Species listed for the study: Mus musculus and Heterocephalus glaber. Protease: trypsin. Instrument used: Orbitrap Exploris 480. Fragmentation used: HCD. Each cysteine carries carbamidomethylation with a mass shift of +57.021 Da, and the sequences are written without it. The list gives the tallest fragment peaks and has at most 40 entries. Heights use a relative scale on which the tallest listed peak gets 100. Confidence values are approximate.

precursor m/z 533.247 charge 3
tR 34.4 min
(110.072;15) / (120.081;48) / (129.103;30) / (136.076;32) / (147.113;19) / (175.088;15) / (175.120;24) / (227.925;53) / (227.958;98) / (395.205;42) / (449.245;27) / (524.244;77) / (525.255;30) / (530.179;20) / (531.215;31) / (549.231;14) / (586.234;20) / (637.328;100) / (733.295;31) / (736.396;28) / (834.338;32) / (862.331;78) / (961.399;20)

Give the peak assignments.
175.120 is y1, 395.205 is y3, 524.244 is y4, 637.328 is y5, 736.396 is y6, 531.215 is b5, 733.295 is b6, 862.331 is b7, 961.399 is b8, 525.255 is y8-H2O++, 834.338 is a7, 136.076 is immonium Y

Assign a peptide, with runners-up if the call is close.
RDDGSW[Oxidation]EVIEGYR
Confidence in the match: high

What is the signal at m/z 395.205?
The peak at m/z 395.205 belongs to y3, i.e. the last 3 residues (GYR), charge 1+.

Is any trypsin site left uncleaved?
Yes; the enzyme missed 1, after R1.

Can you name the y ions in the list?
y1, y3, y4, y5 and y6.

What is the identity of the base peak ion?
It is y5 at m/z 637.328: the last 5 residues (IEGYR), charge 1+.